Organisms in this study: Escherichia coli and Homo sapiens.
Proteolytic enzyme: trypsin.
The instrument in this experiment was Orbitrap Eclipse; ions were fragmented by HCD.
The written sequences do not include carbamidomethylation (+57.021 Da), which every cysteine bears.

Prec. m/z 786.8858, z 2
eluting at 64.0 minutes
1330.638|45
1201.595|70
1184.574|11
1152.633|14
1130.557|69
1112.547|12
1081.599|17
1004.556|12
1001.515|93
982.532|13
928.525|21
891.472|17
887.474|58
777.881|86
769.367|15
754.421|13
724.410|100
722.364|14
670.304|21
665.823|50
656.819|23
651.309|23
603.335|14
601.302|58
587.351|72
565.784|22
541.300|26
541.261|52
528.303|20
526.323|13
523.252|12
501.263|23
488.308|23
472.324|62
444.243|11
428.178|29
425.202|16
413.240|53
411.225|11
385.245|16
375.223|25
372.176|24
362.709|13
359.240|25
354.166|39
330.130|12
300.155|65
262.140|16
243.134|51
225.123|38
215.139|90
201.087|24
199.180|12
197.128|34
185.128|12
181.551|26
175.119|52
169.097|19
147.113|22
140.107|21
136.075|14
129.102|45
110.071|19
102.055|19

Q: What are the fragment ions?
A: 175.119 y1, 359.240 y2, 472.324 y3, 587.351 y4, 724.410 y5, 887.474 y6, 444.243 y6^2+, 1001.515 y7, 501.263 y7^2+, 1130.557 y8, 565.784 y8^2+, 1201.595 y9, 601.302 y9^2+, 1330.638 y10, 665.823 y10^2+, 722.364 y11^2+, 243.134 b2, 372.176 b3, 1112.547 y8-18, 1184.574 y9-17, 656.819 y10-18^2+, 225.123 b2-18, 354.166 b3-18, 425.202 b4-18, 102.055 a1, 215.139 a2, 777.881 precursor-18^2+, 201.087 int EA, 330.130 int EAE, 413.240 int DIK(prop), 110.071 immonium H, 136.075 immonium Y

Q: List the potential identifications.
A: ELEAENYHDIK(prop)R [probable]

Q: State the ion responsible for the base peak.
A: For m/z 724.410, the assignment is y5: the last 5 residues (HDIKR), charge 1+.

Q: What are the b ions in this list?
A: b2 and b3.

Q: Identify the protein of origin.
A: Spectrin beta chain, non-erythrocytic 1 (SPTBN1, Q01082, Homo sapiens), residues 487 to 498.

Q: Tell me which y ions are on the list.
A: y1, y2, y3, y4, y5, y6, y7, y8, y9, y10 and y11.